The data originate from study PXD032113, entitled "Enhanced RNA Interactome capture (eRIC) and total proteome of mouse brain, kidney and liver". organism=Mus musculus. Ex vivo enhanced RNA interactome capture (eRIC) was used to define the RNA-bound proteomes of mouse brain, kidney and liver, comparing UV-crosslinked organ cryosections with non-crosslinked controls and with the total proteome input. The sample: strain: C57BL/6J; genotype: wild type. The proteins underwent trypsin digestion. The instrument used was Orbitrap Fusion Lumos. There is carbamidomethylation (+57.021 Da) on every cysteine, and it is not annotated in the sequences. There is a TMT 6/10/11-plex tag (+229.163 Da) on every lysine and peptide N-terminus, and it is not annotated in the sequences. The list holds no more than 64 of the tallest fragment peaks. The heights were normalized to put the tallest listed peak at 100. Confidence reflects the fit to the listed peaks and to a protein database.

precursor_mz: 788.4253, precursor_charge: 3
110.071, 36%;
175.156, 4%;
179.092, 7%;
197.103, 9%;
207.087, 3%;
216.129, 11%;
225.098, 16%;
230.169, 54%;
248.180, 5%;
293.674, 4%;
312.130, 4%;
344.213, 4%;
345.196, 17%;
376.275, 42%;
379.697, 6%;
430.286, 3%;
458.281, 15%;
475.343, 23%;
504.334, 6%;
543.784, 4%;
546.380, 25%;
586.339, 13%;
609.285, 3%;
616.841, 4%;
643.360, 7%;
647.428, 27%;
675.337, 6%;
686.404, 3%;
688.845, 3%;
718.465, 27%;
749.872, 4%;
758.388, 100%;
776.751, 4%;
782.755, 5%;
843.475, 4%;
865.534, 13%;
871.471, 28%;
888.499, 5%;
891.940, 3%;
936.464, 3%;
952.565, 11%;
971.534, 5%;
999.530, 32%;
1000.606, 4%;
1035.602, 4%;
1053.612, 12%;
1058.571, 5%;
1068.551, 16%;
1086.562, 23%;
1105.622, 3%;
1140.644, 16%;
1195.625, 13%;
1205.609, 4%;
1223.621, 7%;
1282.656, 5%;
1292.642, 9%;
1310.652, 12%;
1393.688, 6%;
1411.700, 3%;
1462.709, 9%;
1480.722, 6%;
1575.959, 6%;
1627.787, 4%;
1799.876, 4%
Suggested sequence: DLQGDIQSHSTSFATAVK (0.99)
PTMs: only the fixed ones
Calculated mass: 2362.2534 Da
Precursor mass error: +0.3 ppm
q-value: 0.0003
Source protein: Microtubule-actin cross-linking factor 1, isoforms 1/2/3/4 (Macf1, Q9QXZ0)
Position in protein: 3622-3639
Protein's organism: Mus musculus
Observed mass: 2362.254 Da
Order taken from the database: none
Identified fragments: 110.07 Imm-H; 197.10 internal-SH-CO; 207.09 internal-SH-H2O; 225.10 internal-SH; 230.17 intact tag; 312.13 internal-SHS; 345.20 b1; 376.28 y1; 430.29 a2; 458.28 b2; 475.34 y2; 546.38 y3; 586.34 b3; 643.36 b4; 647.43 y4; 718.47 y5; 749.87 b12^2; 758.39 b5; 782.76 precursor-NH3^3; 843.48 a6; 865.53 y6; 871.47 b6; 952.57 y7; 971.53 a7; 999.53 b7; 1035.60 y8-H2O; 1053.61 y8; 1058.57 a8; 1068.55 b8-H2O; 1086.56 b8; 1140.64 y9; 1195.63 a9; 1205.61 b9-H2O; 1223.62 b9; 1282.66 a10; 1292.64 b10-H2O; 1310.65 b10; 1393.69 b11-H2O; 1411.70 b11; 1480.72 b12-H2O; 1627.79 b13-H2O; 1799.88 b15-H2O